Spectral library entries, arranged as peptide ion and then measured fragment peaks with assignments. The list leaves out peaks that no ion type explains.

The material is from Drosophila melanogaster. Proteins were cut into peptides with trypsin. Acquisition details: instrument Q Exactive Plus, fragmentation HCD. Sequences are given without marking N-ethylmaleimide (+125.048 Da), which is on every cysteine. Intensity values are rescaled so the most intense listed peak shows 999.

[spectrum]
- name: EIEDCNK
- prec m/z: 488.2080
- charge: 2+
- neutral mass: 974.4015
# mz	Relative intensity	ion
84.045	194	immonium E-H2O
84.081	526	immonium K-NH3
86.097	837	immonium L/I
87.056	85	immonium N
102.056	292	a1
129.102	999	y1-H2O
130.087	127	y1-NH3
147.113	348	y1
215.139	362	a2
225.124	142	b2-H2O
244.129	80	y2-NH3
261.156	104	y2
604.242	232	y4
733.283	261	y5
Match probability: 0.98

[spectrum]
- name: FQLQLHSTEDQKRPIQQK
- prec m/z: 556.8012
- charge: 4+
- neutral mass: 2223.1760
# mz	Relative intensity	ion
223.155	110	int LH-CO
242.150	186	int QL
251.151	105	int LH
257.160	38	y6+++
258.144	37	y2-NH3
259.108	136	b2-NH3
276.134	320	b2
504.803	37	y8-NH3++
513.314	130	y8++
532.282	112	y13+++
552.546	46	precursor-NH3++++
569.976	74	y14+++
570.828	48	y9++
612.663	38	y15+++
612.997	56	y15+++ isotope
650.357	999	y16+++
685.872	69	y11++
693.043	147	y17+++
720.380	41	y12-H2O++
729.389	350	y12++
789.412	44	y13-NH3++
797.407	91	b13-H2O++
797.919	256	y13++
854.458	203	b7
918.491	48	y15++
Match probability: 0.99

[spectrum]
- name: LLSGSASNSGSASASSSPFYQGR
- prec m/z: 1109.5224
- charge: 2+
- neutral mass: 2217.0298
# mz	Relative intensity	ion
175.119	80	y1
199.181	142	a2
227.175	70	b2
232.141	394	y2
303.129	54	int SGSA
360.199	312	y3
501.302	47	a6
511.288	93	b6-H2O
523.262	273	y4
529.300	91	b6
598.320	54	b7-H2O
670.331	68	y5
712.363	89	b8-H2O
730.373	94	b8
767.384	999	y6
799.402	50	b9-H2O
817.405	100	b9
854.417	315	y7
941.448	320	y8
944.425	44	b11-NH3
952.924	43	y20++
996.440	52	y21++
1014.491	65	b12-H2O
1028.481	597	y9
1032.499	55	b12
1099.517	374	y10
1172.554	47	b14-H2O
1173.546	63	b14-NH3
1186.550	601	y11
1190.564	48	b14
1257.589	318	y12
1277.599	46	b15
1344.619	241	y13
1401.641	520	y14
1488.676	377	y15
1585.685	47	y16-NH3
1602.722	313	y16
1672.730	47	y17-NH3
1689.746	517	y17
1760.777	143	y18
1991.874	90	y21
Match probability: 0.99

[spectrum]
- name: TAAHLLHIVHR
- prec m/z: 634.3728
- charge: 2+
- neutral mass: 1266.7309
# mz	Relative intensity	ion
110.072	602	immonium H
173.092	233	b2
175.119	915	y1
381.188	513	b4
411.247	250	y3
494.272	438	b5
512.813	775	y8++
524.332	252	y4
548.330	501	y9++
583.849	359	y10++
607.358	239	b6
625.363	317	precursor-H2O++
661.389	841	y5
774.474	999	y6
857.495	222	b8
887.556	607	y7
1093.627	226	b10
Match probability: 0.99

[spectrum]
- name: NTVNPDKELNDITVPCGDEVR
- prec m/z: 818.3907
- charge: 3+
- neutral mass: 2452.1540
# mz	Relative intensity	ion
173.129	42	int TV-CO
175.119	86	y1
188.103	51	a2
198.088	41	b2-H2O
201.123	47	int TV
215.139	36	int IT
216.098	155	b2
274.188	43	y2
297.156	83	b3-H2O
315.167	89	b3
429.210	80	b4
450.698	278	y7++
500.232	37	y8++
575.280	39	y5
607.303	56	y10++
620.794	154	b11++
718.854	81	b13-H2O++
727.859	80	b13++
803.334	63	y6
900.388	999	y7
999.457	143	y8
1011.510	60	b9
1100.503	257	y9
1125.564	43	b10
1240.581	107	b11
1436.703	50	b13-H2O
Match probability: 0.99